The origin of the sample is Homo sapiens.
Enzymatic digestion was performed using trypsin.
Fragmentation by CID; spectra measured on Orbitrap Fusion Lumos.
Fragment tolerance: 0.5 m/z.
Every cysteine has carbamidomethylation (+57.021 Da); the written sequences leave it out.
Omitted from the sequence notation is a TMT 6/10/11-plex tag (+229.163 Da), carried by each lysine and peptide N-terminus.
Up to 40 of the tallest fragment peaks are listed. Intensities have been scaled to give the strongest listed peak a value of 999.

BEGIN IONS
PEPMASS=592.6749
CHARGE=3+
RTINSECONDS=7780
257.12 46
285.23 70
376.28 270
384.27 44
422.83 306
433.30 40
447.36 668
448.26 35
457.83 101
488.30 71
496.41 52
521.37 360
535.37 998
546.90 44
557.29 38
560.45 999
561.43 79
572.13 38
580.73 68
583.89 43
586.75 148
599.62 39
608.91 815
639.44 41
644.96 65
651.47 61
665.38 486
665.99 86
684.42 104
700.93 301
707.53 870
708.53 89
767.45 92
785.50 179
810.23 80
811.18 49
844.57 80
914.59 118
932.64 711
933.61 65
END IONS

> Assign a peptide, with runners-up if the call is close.
  EEPVTFHFLAK	0.99

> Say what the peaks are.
[(376.28, "y1"), (447.36, "y2"), (560.45, "y3"), (707.53, "y4"), (844.57, "y5"), (422.83, "y5++"), (496.41, "y6++"), (546.90, "y7++"), (644.96, "y9++"), (488.30, "b2"), (684.42, "b4"), (785.50, "b5"), (932.64, "b6"), (535.37, "b7++"), (608.91, "b8++"), (665.38, "b9++"), (700.93, "b10++"), (767.45, "b5-H2O"), (384.27, "b5-H2O++"), (914.59, "b6-H2O"), (457.83, "b6-H2O++"), (557.29, "a3"), (586.75, "p-H2O+++"), (448.26, "y2 isotope"), (561.43, "y3 isotope"), (708.53, "y4 isotope"), (933.61, "b6 isotope")]

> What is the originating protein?
Merlin (NF2, P35240), residues 89 to 99.

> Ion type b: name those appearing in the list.
b2, b4, b5, b6, b7, b8, b9 and b10.

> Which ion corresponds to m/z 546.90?
The identity of the m/z 546.90 peak is y7++: the last 7 residues (TFHFLAK), charge 2+.

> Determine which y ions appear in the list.
y1, y2, y3, y4, y5, y6, y7 and y9.